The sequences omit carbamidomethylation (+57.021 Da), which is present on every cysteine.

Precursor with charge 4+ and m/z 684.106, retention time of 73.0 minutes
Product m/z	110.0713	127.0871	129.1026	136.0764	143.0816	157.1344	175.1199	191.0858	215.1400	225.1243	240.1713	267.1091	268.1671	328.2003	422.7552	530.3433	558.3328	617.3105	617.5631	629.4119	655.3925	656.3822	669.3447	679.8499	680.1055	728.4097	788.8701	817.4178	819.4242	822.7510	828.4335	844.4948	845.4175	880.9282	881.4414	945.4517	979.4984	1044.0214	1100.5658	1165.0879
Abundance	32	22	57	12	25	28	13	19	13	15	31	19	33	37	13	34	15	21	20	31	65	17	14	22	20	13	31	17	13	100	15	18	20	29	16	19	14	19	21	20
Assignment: (+26.02)-IQHELEEAEERADIAESQVNKLR
Confidence: leaning
Close rivals: n/a
Observed mass: 2732.395 Da
Ions assigned:
  110.0713 imm(H)
  175.1199 y1+
  240.1713 a2+
  267.1091 internal HE
  268.1671 b2+
  422.7552 y7++
  530.3433 y4+
  617.3105 y21++++
  617.5631 y21++++ 13C
  629.4119 y5+
  679.8499 precursor-NH3++++
  680.1055 precursor-NH3++++ 13C
  788.8701 b13++
  822.7510 y21+++
  844.4948 y7+
  845.4175 b14++
  880.9282 b15++
  945.4517 b16++
  979.4984 y17++
  1044.0214 y18++
  1100.5658 y19++
  1165.0879 y20++

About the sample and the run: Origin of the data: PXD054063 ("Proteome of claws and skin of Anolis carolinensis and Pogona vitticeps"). The study covers Anolis carolinensis and Pogona vitticeps. Proteolysis: trypsin. Fragmentation: HCD; instrument: Orbitrap Exploris 480.